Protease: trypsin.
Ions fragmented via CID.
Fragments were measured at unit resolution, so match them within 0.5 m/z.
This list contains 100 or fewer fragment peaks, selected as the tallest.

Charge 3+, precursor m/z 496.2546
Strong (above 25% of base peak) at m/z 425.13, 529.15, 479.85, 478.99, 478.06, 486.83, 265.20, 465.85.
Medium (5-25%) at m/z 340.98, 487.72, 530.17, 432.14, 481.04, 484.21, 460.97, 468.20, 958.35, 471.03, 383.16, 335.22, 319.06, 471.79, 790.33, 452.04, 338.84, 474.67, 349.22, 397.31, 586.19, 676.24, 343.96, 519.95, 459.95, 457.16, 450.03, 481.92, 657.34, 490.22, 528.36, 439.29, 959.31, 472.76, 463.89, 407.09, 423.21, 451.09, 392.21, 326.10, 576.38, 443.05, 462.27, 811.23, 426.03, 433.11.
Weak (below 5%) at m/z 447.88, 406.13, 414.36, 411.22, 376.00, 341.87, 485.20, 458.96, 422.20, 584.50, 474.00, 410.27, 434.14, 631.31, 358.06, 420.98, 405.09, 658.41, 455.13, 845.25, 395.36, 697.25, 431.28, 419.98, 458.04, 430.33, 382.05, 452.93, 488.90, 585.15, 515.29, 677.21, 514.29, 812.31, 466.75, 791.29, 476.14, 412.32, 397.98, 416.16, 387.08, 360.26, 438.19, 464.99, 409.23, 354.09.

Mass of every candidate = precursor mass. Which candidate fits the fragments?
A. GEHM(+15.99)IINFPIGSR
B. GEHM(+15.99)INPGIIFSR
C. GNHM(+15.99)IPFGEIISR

Candidate A.

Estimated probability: 0.95
Labelled peaks: y3 = 319.06, y4 = 432.14, y5 = 529.15, y5^2+ = 265.20, y6 = 676.24, y6^2+ = 338.84, y7 = 790.33, y8^2+ = 452.04, b4 = 471.03, b6 = 697.25, b6^2+ = 349.22, b7 = 811.23, b8 = 958.35, b8^2+ = 479.85, b7-H2O^2+ = 397.31, y4 iso1 = 433.11, y5 iso1 = 530.17, y6 iso1 = 677.21, y7 iso1 = 791.29, b7 iso1 = 812.31, b8 iso1 = 959.31